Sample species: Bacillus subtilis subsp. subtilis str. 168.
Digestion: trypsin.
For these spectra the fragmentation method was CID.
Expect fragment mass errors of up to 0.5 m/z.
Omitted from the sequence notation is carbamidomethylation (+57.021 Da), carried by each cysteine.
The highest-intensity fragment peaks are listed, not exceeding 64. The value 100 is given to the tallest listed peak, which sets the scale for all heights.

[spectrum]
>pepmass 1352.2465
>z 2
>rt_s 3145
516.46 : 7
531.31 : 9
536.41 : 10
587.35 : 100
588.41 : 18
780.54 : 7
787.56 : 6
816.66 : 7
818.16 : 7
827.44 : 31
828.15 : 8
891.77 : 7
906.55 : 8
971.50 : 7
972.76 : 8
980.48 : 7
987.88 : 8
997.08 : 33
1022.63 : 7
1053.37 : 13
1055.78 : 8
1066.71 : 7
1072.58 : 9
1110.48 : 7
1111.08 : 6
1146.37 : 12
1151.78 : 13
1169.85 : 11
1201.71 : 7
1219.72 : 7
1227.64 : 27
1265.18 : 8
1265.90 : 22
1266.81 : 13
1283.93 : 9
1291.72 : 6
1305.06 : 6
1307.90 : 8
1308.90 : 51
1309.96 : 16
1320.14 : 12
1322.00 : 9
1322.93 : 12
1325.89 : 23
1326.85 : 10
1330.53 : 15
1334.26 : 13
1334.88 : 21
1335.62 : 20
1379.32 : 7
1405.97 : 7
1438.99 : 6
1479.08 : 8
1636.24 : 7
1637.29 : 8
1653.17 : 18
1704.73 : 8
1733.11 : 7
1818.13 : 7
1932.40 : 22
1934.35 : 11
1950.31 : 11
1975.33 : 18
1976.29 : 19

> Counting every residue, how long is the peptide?
It has 24 residues.

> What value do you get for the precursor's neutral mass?
It is 2702.478 Da, since (m/z − 1.00728) × 2 gives that value.

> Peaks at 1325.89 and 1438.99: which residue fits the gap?
Gap of 113.10 observed, consistent with residue mass 113.08 for leucine or isoleucine (L/I).

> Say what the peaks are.
y4: 516.46
y5 +A: 587.35
y8 +RID: 971.50
y11 +PKE: 1325.89
y12 +I: 1438.99
y14 +TL: 1653.17
y14++: 827.44
y15++ +E: 891.77
y17++ +PL: 997.08
y18++ +I: 1053.37
y20++ +GG: 1110.48
y22++ +YA: 1227.64
b12: 1265.90
b16: 1733.11
y11-H2O: 1307.90
y11-NH3: 1308.90
y14-NH3: 1636.24
y14-H2O++: 818.16
y17-NH3: 1975.33
y17-H2O++: 987.88
y5 M+1: 588.41
b12 M+1: 1266.81
y11-NH3 M+1: 1309.96
y11 M+1: 1326.85
y14-NH3 M+1: 1637.29
y17-NH3 M+1: 1976.29

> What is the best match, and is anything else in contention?
YSYAGGIPLETLIPKERIDAIVER [0.99]